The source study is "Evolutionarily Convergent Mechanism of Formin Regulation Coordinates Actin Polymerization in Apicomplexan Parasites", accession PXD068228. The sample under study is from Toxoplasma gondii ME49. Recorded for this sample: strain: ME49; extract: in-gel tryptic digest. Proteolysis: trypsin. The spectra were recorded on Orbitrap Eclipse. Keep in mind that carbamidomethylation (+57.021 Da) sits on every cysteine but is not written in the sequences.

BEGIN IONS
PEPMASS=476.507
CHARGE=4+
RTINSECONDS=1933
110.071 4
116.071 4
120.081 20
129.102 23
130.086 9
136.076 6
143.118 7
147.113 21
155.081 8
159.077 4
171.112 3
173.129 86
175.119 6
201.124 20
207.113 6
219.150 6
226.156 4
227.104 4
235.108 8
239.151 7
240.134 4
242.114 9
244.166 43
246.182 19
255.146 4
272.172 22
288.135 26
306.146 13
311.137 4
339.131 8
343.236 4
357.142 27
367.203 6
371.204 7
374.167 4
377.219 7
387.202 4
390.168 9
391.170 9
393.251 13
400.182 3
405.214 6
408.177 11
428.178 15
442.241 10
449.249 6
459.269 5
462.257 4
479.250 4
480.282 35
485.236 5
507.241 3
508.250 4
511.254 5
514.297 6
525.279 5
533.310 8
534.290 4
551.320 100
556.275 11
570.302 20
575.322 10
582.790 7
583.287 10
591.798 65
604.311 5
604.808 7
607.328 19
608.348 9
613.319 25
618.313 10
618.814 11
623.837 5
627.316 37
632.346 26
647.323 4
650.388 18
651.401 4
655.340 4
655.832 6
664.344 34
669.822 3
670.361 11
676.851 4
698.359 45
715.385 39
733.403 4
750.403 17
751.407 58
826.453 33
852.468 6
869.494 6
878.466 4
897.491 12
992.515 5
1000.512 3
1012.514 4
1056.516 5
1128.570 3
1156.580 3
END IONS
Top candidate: VRDAQQKPGSDAVASFVK, probability 99%
Mods: none
Elemental formula: C82H135N25O27
Monoisotopic mass: 1901.9959 Da
Backbone bonds with an ion: 14 of 17
Protein: RNA helicase-1 (TGME49_210370, A0A125YV61)
Protein's organism: Toxoplasma gondii
Neutral mass: 1901.999 Da
Residues whose order the peaks leave open: V1-D3, G9-S10
Peak identities: b2-NH3++ 120.081; y1-H2O 129.102; y1-NH3 130.086; y1 147.113; b2-NH3 239.151; int(PGS) 242.114; y2 246.182; int(ASF-H2O) 288.135; int(ASF) 306.146; int(PGSD) 357.142; b3 371.204; y3 393.251; b7-NH3++ 405.214; int(PGSDA) 428.178; b4 442.241; b8++ 462.257; y4 480.282; b10-H2O++ 525.279; y5-H2O 533.310; b10++ 534.290; y5 551.320; b5 570.302; b11-H2O++ 582.790; b11-NH3++ 583.287; b11++ 591.798; b12-H2O++ 618.313; b12-H2O++ 13C 618.814; b12++ 627.316; y6 650.388; a6 670.361; b13++ 676.851; b6 698.359; b7 826.453